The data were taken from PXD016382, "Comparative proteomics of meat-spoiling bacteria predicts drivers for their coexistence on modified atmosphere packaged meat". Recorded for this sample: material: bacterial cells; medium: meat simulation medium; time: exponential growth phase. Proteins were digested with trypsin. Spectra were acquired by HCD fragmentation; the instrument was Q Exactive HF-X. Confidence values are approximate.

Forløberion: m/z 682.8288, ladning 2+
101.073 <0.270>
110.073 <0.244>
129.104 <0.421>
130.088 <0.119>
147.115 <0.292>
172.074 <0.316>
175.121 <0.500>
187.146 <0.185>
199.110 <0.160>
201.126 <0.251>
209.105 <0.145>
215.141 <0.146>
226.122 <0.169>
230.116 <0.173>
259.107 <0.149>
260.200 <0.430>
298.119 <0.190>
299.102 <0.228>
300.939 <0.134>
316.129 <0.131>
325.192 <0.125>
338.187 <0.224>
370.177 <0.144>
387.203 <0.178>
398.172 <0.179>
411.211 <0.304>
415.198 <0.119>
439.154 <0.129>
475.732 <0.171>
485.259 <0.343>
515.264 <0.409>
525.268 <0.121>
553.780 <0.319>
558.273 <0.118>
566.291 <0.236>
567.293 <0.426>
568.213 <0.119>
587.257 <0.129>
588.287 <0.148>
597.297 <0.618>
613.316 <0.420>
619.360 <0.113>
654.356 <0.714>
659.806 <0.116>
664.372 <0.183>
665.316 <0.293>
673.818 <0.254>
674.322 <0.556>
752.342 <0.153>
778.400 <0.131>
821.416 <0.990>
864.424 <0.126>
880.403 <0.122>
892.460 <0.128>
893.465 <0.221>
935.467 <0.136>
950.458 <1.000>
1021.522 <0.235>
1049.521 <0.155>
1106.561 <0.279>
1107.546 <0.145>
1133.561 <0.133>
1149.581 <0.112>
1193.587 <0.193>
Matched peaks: 101.073 -> Q immonium, 110.073 -> H immonium, 172.074 -> b2, 175.121 -> y1, 209.105 -> internal HA, 259.107 -> b3, 298.119 -> b4-H2O, 299.102 -> b4-NH3, 316.129 -> b4, 338.187 -> y2, 387.203 -> a5, 398.172 -> b5-NH3, 411.211 -> y6(2+), 415.198 -> b5, 475.732 -> y7(2+), 485.259 -> y3, 525.268 -> y8(2+), 553.780 -> y9(2+), 587.257 -> b11-NH3(2+), 588.287 -> y10-H2O(2+), 597.297 -> y10(2+), 613.316 -> y4, 673.818 -> precursor-H2O(2+), 674.322 -> precursor-NH3(2+), 752.342 -> b8, 821.416 -> y6, 880.403 -> b9, 950.458 -> y7, 1049.521 -> y8, 1106.561 -> y9, 1193.587 -> y10
Proposed peptide: GNSGVEHAQFYR
Probability: 0.99
Elemental formula: C59H85N19O19; Calculated mass: 1363.6269 Da; Error: +11.8 ppm; Share of listed intensity explained: 57%; Bonds covered: 9 of 11; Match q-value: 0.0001; Order not shown by the fragments: G1-N2, H7-A8